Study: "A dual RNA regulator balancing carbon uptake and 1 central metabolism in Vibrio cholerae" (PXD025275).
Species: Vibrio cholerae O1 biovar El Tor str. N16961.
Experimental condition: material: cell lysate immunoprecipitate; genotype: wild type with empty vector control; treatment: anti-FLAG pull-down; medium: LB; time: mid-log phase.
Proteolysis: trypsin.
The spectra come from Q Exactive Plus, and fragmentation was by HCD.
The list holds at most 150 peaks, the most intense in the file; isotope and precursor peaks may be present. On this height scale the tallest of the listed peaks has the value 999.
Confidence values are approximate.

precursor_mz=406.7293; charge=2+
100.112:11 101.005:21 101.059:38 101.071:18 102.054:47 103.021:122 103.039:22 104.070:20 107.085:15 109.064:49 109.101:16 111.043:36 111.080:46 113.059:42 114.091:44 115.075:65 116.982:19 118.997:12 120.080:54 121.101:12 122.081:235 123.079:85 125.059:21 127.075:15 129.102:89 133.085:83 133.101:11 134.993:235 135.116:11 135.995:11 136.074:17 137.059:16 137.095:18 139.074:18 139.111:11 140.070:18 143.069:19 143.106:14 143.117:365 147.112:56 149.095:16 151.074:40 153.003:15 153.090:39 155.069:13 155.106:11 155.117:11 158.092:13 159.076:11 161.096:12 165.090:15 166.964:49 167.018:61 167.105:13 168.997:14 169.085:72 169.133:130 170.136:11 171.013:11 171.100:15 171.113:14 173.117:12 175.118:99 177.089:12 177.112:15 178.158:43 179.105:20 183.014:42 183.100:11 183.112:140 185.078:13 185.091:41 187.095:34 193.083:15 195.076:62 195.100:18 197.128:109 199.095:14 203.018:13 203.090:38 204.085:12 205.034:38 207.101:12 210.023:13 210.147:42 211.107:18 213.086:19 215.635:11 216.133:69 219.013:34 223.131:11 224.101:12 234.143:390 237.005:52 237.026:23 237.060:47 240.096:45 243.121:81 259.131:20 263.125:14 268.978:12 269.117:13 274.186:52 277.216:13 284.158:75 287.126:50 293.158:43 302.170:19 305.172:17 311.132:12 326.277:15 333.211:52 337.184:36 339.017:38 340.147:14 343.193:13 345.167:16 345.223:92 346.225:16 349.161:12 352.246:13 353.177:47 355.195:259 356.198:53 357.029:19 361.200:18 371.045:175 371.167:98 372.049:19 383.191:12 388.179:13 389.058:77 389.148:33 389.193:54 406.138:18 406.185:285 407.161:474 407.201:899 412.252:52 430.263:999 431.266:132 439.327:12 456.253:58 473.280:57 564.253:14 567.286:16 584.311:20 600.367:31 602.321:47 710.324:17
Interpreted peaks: 147.112: y1 +K, 234.143: y2 +S, 333.211: y3 +V, 430.263: y4 +P, 215.635: y4^2, 600.367: y6 +GI, 213.086: b2 +(pyro)-QT, 383.191: b4 +GI, 129.102: y1-18, 216.133: y2-18, 412.252: y4-18, 195.076: b2-18, 185.091: a2, 355.195: a4, 284.158: internal-PVS, 101.071: imm. Q, 356.198: a4 iso1, 431.266: y4 iso1
Match: (pyro)-QTGIPVSK - 0.98
Theoretical neutral mass: 811.4440 Da; Explained intensity: 27%; Cleavages seen: 5 of 7; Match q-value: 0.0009